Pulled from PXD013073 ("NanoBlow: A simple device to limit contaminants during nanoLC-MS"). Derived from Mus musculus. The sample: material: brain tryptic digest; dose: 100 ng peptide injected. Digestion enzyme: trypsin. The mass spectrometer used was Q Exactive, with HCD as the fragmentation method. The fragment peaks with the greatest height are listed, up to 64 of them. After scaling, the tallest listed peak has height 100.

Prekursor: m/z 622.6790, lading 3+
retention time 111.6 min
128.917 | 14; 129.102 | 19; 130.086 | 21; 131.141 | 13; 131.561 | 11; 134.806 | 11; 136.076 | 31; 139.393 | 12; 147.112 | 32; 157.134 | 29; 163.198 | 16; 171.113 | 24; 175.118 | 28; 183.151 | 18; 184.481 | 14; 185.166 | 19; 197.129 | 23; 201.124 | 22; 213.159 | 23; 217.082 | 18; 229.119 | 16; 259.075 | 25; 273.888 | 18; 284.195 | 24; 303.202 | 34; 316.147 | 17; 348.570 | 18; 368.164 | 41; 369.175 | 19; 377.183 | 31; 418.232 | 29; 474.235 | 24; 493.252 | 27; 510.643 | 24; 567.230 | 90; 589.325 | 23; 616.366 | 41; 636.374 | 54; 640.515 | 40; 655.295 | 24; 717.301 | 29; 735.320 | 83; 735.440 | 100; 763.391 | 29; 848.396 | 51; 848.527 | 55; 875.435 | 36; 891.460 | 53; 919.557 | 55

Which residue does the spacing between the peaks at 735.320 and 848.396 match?
The residue mass of leucine or isoleucine (L/I) is 113.084, which matches the gap of 113.076.

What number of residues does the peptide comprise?
It contains 16 residues.

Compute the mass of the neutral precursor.
Result 1865.015 Da; calc: (m/z − 1.00728) × 3.

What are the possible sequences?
{"EHWNPAIVALVYNVLK": 0.99}

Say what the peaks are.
{"y1+": 147.11, "y5+": 636.37, "y6+": 735.44, "y7+": 848.53, "y8+": 919.56, "b4+": 567.23, "b6+": 735.32, "b6++": 368.16, "b7+": 848.40, "b8++": 474.24, "y1-H2O+": 129.10, "y1-NH3+": 130.09, "b6-H2O+": 717.30, "internal VA": 171.11, "internal IV-CO": 185.17, "internal IV": 213.16, "internal AIV": 284.20, "internal VYN": 377.18, "immonium Y": 136.08}

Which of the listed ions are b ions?
b4, b6, b7 and b8.

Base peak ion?
m/z 735.440 is labelled y6+, which refers to the last 6 residues (VYNVLK), charge 1+.

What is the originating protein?
Serine/threonine-protein phosphatase 2A 56 kDa regulatory subunit epsilon isoform (Ppp2r5e, Q61151), residues 397 to 412.